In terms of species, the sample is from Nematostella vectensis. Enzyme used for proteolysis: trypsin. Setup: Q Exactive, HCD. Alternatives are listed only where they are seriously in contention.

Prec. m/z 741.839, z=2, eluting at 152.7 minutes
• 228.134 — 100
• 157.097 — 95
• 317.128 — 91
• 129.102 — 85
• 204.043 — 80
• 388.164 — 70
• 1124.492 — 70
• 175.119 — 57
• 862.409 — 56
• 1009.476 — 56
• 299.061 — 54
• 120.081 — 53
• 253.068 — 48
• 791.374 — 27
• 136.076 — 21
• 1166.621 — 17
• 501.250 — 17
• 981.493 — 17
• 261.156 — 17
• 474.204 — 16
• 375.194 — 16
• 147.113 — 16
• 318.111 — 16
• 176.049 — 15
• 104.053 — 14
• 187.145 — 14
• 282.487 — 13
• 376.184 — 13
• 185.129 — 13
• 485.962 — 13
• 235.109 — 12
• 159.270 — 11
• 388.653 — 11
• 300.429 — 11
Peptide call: (+43.01)-LAMDFANEMLER 85%
Modified residues: carbamylation on the N-terminus; Theoretical neutral mass: 1481.6643 Da; Intensity explained: 47%; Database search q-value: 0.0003; Precursor neutral mass: 1481.663 Da
Peak annotations: 104.053 M immonium; 120.081 F immonium; 129.102 a1+; 157.097 b1+; 175.119 y1+; 228.134 b2+; 318.111 AMD internal; 474.204 b4+; 791.374 y6+; 862.409 y7+; 1009.476 y8+